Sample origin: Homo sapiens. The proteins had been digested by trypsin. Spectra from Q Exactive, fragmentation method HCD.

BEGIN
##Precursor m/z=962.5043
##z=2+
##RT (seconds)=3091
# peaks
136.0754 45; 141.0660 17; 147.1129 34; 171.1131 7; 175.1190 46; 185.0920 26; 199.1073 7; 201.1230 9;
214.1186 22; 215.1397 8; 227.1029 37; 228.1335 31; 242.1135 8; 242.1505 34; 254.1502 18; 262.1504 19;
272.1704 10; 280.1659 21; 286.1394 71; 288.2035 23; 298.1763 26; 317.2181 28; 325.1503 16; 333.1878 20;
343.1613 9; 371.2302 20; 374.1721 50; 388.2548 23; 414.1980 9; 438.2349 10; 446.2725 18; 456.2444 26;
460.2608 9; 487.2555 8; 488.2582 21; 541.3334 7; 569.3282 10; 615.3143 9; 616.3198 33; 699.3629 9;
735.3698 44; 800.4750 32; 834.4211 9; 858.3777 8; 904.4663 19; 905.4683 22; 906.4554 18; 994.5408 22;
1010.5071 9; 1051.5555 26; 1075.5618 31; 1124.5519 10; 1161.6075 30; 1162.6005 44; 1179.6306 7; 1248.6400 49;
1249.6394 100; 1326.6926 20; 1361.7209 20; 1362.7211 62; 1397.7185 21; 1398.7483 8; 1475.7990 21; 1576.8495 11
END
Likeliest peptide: IGDLQAFQGH(cam)GAGNLAGLK (prob. 0.75)
Precursor neutral mass: 1922.994 Da
Labelled peaks: 147.1129 [y1]; 171.1131 [b2]; 242.1505 [int. LAG]; 286.1394 [b3]; 317.2181 [y3]; 371.2302 [y4-17]; 388.2548 [y4]; 414.1980 [int. GDLQ]; 699.3629 [y14(2+)]; 994.5408 [y10]; 1051.5555 [y11]; 1124.5519 [b10]; 1162.6005 [y12-17]; 1179.6306 [y12]; 1326.6926 [y13]; 1397.7185 [y14]